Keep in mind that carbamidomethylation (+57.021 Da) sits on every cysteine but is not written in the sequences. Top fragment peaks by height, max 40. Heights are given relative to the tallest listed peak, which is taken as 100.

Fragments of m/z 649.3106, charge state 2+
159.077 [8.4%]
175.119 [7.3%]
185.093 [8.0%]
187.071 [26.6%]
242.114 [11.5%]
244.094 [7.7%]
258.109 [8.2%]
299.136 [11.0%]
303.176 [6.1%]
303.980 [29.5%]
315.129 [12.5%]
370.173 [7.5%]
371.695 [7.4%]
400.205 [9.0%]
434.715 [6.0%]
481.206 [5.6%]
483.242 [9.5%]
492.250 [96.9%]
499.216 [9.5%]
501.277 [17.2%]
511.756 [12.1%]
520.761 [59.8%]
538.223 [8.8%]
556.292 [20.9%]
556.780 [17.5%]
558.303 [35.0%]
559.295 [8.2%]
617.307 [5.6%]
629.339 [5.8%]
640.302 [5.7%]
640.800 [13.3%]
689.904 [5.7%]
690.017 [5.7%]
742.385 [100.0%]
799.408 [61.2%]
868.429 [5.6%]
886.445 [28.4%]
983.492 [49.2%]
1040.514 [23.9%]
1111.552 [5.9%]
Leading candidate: GEAGPSGP[Oxidation]AGPTGAR [90%]
PTMs: oxidation on P8
Monoisotopic mass: 1296.6058 Da
Mass error: +0.6 ppm
Intensity explained: 86%
Backbone bonds with an ion: 11 of 14
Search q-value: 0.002
Taxon: Bos taurus
Measured neutral mass: 1296.607 Da
Order not fixed by the main ion series: G1-E2, P11-T12, G13-A14
Peak identities:
175.119 → y1
303.176 → y3
501.277 → y5
558.303 → y6
629.339 → y7
742.385 → y8
371.695 → y8^2+
799.408 → y9
400.205 → y9^2+
886.445 → y10
983.492 → y11
492.250 → y11^2+
1040.514 → y12
520.761 → y12^2+
1111.552 → y13
187.071 → b2
258.109 → b3
315.129 → b4
499.216 → b6
868.429 → y10-H2O
434.715 → y10-H2O^2+
483.242 → y11-H2O^2+
511.756 → y12-H2O^2+
481.206 → b6-H2O
538.223 → b7-H2O
159.077 → a2
640.302 → parent-H2O^2+
640.800 → parent-NH3^2+
185.093 → PS internal
242.114 → GPS internal
299.136 → GPSG internal

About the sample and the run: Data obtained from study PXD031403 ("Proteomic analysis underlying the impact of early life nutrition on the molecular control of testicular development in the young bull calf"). Sample: Bos taurus. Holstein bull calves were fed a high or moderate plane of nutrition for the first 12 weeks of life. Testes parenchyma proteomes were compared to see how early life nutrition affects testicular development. Conditions of this sample: material: testes parenchyma. The proteins underwent trypsin digestion. Fragmentation: HCD; instrument: Q Exactive.